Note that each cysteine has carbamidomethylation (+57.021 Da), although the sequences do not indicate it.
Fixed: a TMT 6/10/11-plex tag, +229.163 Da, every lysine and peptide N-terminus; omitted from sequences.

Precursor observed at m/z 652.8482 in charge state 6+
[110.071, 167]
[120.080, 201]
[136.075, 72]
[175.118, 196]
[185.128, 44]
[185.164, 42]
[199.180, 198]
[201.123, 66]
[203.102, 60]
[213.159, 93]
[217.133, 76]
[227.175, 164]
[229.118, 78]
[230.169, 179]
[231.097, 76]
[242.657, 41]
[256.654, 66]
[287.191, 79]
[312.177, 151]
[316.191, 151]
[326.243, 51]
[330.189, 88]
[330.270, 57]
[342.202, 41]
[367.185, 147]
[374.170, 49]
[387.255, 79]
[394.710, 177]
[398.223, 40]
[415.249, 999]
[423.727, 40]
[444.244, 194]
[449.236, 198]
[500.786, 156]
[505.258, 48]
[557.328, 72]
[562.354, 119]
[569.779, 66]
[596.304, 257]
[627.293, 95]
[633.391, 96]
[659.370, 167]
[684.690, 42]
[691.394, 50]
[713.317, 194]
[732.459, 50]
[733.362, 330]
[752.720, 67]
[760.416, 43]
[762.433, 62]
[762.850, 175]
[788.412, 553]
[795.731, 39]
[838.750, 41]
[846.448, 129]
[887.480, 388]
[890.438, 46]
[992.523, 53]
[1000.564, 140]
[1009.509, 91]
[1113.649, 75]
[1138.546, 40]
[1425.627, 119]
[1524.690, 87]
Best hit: GQPFEVLLIATEEGFKAVVGDDEYLHFHHR, 0.99
Modified residues: only the fixed ones
Precursor mass error: +1.1 ppm
Explained intensity: 84%
Cleavages seen: 22 of 29
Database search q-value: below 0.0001
Protein's organism: Mus musculus
Residues whose order the peaks leave open: P3-F4, I9-T11, G14-F15, K16-V18, G20-D21
Fragment annotation: 110.07 [imm H] | 120.08 [imm F] | 136.08 [imm Y] | 175.12 [y1] | 185.13 [internal-IA] | 185.16 [internal-VL-CO] | 199.18 [internal-LL-CO] | 201.12 [internal-EV-CO] | 203.10 [internal-TE-CO] | 213.16 [internal-VL] | 227.18 [internal-LL] | 229.12 [internal-EV] | 230.17 [cleaved tag] | 231.10 [internal-TE] | 287.19 [b1] | 312.18 [y2] | 326.24 [internal-VLL] | 342.20 [internal-EVL] | 367.19 [y5^2] | 374.17 [internal-PFE] | 387.26 [a2] | 398.22 [b2-NH3] | 415.25 [b2] | 423.73 [y6^2] | 449.24 [y3] | 505.26 [y7^2] | 562.35 [internal-GFK] | 569.78 [y8^2] | 596.30 [y4] | 627.29 [y9^2] | 633.39 [internal-GFKA] | 659.37 [b4] | 684.69 [y15^3] | 691.39 [internal-EGFK] | 713.32 [y11^2] | 733.36 [y5] | 752.72 [y17^3] | 760.42 [a5] | 762.85 [y12^2] | 788.41 [b5] | 795.73 [y18^3] | 838.75 [y19^3] | 846.45 [y6] | 887.48 [b6] | 1000.56 [b7] | 1009.51 [y7] | 1113.65 [b8] | 1138.55 [y8] | 1425.63 [y11] | 1524.69 [y12]

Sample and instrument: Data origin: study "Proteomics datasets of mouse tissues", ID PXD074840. Taxonomy: Mus musculus. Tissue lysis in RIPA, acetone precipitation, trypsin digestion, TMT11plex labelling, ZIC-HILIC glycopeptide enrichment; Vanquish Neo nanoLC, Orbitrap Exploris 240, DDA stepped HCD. The sample: strain: C57BL/6N; sex: male and female mixed in TMT set. The protease here was trypsin. Mass spectrometer: Orbitrap Exploris 240. Fragmentation method: HCD.